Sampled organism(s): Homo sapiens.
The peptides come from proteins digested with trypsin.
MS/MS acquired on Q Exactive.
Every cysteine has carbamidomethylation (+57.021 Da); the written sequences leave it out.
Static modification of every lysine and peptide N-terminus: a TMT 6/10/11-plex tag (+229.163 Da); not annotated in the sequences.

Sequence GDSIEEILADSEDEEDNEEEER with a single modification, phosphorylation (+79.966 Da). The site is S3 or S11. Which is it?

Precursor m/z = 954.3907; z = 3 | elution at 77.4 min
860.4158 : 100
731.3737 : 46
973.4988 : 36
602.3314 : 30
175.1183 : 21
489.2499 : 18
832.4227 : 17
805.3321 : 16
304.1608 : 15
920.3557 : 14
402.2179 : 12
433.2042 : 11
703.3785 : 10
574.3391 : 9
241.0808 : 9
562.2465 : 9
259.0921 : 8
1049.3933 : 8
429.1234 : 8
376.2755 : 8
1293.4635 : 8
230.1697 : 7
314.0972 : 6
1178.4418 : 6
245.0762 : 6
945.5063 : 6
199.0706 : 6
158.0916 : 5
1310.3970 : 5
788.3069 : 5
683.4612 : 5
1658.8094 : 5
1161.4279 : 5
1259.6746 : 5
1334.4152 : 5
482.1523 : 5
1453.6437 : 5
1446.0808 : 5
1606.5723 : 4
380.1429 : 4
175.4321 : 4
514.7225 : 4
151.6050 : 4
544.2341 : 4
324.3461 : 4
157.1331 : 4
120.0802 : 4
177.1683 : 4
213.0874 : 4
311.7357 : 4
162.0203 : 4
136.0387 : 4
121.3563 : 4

Position of the modification: S11. Written out: GDSIEEILADS[+79.9663]EDEEDNEEEER. A fit to b5 at 731.3737, b6 at 860.4158 and b7 at 973.4988 is obtained with S11 and not with S3.

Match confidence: 0.99
What each peak is: 175.1183 is y1 | 304.1608 is y2 | 433.2042 is y3 | 562.2465 is y4 | 805.3321 is y6 | 920.3557 is y7 | 1049.3933 is y8 | 1178.4418 is y9 | 1293.4635 is y10 | 402.2179 is b2 | 489.2499 is b3 | 602.3314 is b4 | 731.3737 is b5 | 860.4158 is b6 | 973.4988 is b7 | 158.0916 is y1-NH3 | 544.2341 is y4-H2O | 788.3069 is y6-NH3 | 1161.4279 is y9-NH3 | 1606.5723 is y13-H3PO4 | 574.3391 is a4 | 703.3785 is a5 | 832.4227 is a6 | 945.5063 is a7 | 241.0808 is int. EE-H2O | 245.0762 is int. ED | 259.0921 is int. EE | 230.1697 is cleaved tag